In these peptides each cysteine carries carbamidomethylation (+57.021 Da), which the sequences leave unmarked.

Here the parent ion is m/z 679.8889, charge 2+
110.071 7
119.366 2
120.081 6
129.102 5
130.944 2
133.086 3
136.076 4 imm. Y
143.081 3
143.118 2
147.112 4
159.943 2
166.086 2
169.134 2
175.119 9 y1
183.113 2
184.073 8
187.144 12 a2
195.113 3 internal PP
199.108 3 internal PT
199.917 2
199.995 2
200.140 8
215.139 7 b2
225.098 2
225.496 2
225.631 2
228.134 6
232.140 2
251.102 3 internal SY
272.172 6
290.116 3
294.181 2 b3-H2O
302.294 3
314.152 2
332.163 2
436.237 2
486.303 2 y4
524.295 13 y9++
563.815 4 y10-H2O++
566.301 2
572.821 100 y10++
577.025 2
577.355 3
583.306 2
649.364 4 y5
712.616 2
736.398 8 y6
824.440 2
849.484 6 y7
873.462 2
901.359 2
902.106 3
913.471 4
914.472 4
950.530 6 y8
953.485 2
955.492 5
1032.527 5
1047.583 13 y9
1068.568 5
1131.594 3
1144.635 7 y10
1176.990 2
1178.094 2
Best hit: TLPPTLSYTPLR (prob. 99%)
Calculated monoisotopic mass: 1357.7606 Da
Precursor error: +2.0 ppm
Share of listed intensity explained: 58%
Bond coverage: 8 of 11
Protein's organism: Phaffia rhodozyma
Observed mass: 1357.763 Da

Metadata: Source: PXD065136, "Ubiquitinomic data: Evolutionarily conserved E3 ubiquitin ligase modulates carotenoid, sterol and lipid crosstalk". Derived from Phaffia rhodozyma. Recorded for this sample: strain: CBS 6938; material: cells; time: 12 h culture; extract: K-ε-GG ubiquitin remnant peptide enrichment. The enzyme used for digestion was trypsin. For these measurements the instrument was Q Exactive HF-X and fragmentation was done by HCD.